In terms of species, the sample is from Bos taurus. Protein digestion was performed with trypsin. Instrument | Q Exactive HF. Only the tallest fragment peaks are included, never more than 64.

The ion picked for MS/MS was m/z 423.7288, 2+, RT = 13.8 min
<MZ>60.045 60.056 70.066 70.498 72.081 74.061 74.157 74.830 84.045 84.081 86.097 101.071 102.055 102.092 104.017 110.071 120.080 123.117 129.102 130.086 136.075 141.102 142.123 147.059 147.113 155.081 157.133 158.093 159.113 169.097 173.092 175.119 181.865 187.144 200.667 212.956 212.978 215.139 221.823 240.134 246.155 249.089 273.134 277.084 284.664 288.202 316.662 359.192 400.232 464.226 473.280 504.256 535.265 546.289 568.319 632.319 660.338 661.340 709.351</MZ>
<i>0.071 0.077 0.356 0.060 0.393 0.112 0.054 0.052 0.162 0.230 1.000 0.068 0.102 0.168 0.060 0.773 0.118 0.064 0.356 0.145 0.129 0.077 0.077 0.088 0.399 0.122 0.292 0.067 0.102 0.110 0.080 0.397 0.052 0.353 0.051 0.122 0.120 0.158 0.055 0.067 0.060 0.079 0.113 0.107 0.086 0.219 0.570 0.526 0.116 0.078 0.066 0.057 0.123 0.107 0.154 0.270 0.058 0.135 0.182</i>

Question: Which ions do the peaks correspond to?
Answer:
imm. P: 70.066
imm. T: 74.061
imm. L/I: 86.097
y1-NH3: 158.093
y1: 175.119
a2: 187.144
b2: 215.139
y2: 246.155
y6-CH4SO^2: 284.664
y6^2: 316.662
y4-CH4SO: 400.232
y4: 464.226
y5: 535.265
y6-CH4SO: 568.319
y6: 632.319

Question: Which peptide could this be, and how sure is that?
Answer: ITPAM(+15.99)AAR
Match confidence: 0.99

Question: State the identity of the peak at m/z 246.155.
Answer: m/z 246.155 is assigned as y2, that is, the last 2 residues (AR), charge 1+.

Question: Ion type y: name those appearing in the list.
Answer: y1, y2, y4, y5 and y6.